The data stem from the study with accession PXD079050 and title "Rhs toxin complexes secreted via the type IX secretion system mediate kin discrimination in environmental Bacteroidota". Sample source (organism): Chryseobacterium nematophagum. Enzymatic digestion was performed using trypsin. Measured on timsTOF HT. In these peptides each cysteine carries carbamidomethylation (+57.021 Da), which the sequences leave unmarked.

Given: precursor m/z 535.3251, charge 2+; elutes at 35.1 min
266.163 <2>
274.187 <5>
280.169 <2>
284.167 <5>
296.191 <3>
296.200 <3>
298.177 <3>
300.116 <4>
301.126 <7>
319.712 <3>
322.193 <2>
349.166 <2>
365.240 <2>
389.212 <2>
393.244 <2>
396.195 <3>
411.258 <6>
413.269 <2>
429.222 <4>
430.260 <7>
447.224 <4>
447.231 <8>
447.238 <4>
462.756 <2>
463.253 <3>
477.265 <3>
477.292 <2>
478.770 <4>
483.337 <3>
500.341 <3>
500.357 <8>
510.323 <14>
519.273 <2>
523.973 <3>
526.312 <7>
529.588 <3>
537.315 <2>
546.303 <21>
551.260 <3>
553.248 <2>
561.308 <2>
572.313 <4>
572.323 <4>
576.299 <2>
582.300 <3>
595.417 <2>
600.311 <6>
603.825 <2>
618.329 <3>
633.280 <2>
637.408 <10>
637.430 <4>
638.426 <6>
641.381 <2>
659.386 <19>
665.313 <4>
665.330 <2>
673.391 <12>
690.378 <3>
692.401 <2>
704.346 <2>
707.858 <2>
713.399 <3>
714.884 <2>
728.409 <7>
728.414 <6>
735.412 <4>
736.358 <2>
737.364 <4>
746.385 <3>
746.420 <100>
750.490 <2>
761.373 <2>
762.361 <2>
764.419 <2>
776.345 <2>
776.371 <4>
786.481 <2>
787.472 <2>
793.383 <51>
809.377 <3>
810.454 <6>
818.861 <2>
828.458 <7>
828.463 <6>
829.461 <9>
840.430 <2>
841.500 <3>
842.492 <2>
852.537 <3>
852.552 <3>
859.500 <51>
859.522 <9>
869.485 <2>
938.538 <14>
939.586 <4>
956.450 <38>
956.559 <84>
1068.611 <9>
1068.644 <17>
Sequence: IPISLVYHK, 99%
Modifications: none; Error: +2.3 ppm; Explained intensity: 48%; Bond coverage: 7 of 8; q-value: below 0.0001; Stretches of unproven order: H8-K9
Marked peaks:
| m/z | ion |
|---|---|
| 746.420 | y6 |
| 956.559 | y8 |
| 859.500 | y7 |
| 546.303 | y4 |
| 659.386 | y5 |
| 938.538 | y8-H2O |
| 673.391 | int. PISLVY |
| 430.260 | y7²⁺ |
| 526.312 | precursor-H2O²⁺ |
| 728.409 | y6-H2O |
| 411.258 | b4 |
| 284.167 | y2 |
| 429.222 | y3-H2O |
| 447.238 | y3 |
| 841.500 | y7-H2O |
| 298.177 | int. PIS |
| 463.253 | int. SLVY |
| 786.481 | b7 |
| 266.163 | y2-H2O |
| 393.244 | b4-H2O |
| 842.492 | y7-NH3 |